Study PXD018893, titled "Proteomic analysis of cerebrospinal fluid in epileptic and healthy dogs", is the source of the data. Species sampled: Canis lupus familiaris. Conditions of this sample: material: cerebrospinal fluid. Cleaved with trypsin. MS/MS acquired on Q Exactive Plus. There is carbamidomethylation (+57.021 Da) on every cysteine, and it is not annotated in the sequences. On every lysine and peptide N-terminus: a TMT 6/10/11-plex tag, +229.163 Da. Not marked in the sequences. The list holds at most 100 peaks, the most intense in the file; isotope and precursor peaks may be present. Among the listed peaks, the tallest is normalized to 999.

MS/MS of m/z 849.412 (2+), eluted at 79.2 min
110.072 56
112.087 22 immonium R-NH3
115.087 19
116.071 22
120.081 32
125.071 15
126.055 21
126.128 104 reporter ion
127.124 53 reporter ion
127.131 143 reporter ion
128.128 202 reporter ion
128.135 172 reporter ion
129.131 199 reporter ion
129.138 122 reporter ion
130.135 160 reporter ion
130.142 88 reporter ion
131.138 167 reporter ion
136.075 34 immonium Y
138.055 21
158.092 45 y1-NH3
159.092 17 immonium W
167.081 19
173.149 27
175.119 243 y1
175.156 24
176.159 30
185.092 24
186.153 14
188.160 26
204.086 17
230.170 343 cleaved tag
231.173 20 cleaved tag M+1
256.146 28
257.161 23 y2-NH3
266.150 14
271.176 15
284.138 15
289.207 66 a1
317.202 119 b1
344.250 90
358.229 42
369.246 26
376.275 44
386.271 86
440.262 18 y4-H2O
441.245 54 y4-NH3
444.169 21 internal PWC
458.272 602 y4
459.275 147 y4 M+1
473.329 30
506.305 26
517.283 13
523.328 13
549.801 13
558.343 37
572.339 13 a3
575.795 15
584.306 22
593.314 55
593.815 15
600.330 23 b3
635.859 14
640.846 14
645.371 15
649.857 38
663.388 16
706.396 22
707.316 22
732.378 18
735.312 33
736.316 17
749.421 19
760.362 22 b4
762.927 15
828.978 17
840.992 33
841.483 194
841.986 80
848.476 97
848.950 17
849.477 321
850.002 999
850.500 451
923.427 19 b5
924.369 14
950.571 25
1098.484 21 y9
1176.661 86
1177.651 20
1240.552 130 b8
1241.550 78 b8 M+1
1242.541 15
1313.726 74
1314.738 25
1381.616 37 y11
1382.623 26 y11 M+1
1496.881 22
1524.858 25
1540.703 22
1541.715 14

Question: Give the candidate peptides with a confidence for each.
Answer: SPWCYTTDPSVR (confidence 99%)
Looks chimeric with: RHPEYSVSLLLR [z=2] - b2 523.33, b4 749.42, y8 950.57, y10 1176.66, y11 1313.73